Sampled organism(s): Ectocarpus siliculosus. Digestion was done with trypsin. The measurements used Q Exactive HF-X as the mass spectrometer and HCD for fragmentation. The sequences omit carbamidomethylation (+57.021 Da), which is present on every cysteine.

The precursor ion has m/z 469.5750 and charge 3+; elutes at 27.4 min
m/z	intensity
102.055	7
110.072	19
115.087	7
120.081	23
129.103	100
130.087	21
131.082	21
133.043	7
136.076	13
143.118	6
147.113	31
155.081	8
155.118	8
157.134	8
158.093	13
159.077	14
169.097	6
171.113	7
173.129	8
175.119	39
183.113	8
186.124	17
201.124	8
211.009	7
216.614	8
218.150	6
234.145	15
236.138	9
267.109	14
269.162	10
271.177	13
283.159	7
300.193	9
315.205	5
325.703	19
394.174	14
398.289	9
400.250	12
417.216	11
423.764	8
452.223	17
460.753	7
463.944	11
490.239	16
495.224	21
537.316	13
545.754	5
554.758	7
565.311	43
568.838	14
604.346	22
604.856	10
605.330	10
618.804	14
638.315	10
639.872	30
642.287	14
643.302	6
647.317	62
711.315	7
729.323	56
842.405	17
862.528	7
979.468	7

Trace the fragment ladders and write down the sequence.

The 3+ precursor ion, m/z 469.5750, has neutral mass 1405.703 Da.

Starting from water plus a proton (19.018), the y series reads from the C-terminus:
y1 147.113: +128.095 = K
y2 234.145: +87.032 = S
y3 394.174: +160.029 = C(+57.02)
y4 495.224: +101.050 = T
y5 642.287: +147.063 = F
y6 729.323: +87.036 = S
y7 842.405: +113.082 = L/I
y8 979.468: +137.063 = H
Final y -> MH+: 427.24 = an unresolved gap

Stepping through the b ions from the N-terminus, beginning from a proton (1.007):
b2 171.113: +170.106 = a gap that could be A + V, or G + L/I
b? 565.311: +394.198 = an unresolved gap

b 171.113 plus y 979.468 differs from the neutral mass plus two protons by 257.14 = a gap that could be E + K, or R + T

These steps get as far as (170.106 Da)(257.14 Da)HLSFTCSK, leaving the gaps open. Any L could be I.

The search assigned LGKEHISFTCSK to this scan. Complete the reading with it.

170.106: LG, 170.106 by calculation
257.14: KE, 257.138 by calculation
Calculated mass 1405.702 Da; observed 1405.703 Da.

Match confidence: 0.99
Explained peaks:
  102.055 imm. E
  110.072 imm. H
  120.081 imm. F
  129.103 y1-H2O
  130.087 y1-NH3
  133.043 imm. C(cam)
  143.118 a2
  147.113 y1
  171.113 b2
  173.129 int. IS-CO
  183.113 int. IS-H2O
  186.124 int. GK
  201.124 int. IS
  234.145 y2
  267.109 int. EH
  283.159 b5++
  394.174 y3
  452.223 int. GKEH
  490.239 y8++
  495.224 y4
  537.316 a5
  545.754 y9-H2O++
  554.758 y9++
  565.311 b5
  618.804 y10++
  638.315 y11-H2O++
  642.287 y5
  647.317 y11++
  711.315 y6-H2O
  729.323 y6
  842.405 y7
  979.468 y8